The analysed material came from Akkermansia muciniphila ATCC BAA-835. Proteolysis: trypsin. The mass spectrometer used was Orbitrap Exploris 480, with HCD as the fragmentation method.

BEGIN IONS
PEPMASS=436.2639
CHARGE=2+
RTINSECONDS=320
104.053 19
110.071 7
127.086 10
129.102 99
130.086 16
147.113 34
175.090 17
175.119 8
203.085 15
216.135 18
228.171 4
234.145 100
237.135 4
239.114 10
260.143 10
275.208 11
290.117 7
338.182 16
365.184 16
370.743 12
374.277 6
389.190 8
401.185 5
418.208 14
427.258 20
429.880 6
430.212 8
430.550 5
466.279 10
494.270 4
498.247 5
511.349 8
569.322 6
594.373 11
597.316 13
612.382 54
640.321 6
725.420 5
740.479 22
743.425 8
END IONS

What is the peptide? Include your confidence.
MKTHVKK
Match confidence: 0.98

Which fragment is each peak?
147.113 y1 | 275.208 y2 | 374.277 y3 | 612.382 y5 | 740.479 y6 | 370.743 y6^2+ | 260.143 b2 | 498.247 b4 | 597.316 b5 | 725.420 b6 | 129.102 y1-H2O | 130.086 y1-NH3 | 594.373 y5-H2O | 569.322 a5 | 427.258 prec-H2O^2+ | 338.182 int. THV | 466.279 int. KTHV | 104.053 M immonium | 110.071 H immonium

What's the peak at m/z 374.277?
The peak at m/z 374.277 is assigned to y3, which represents the last 3 residues (VKK), charge 1+.

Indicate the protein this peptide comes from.
Large ribosomal subunit protein uL24 (rplX, B2UQM2), residues 1 to 7.

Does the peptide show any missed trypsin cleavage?
Uncut after K2 and K6; total 2.

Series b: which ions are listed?
b2, b4, b5 and b6.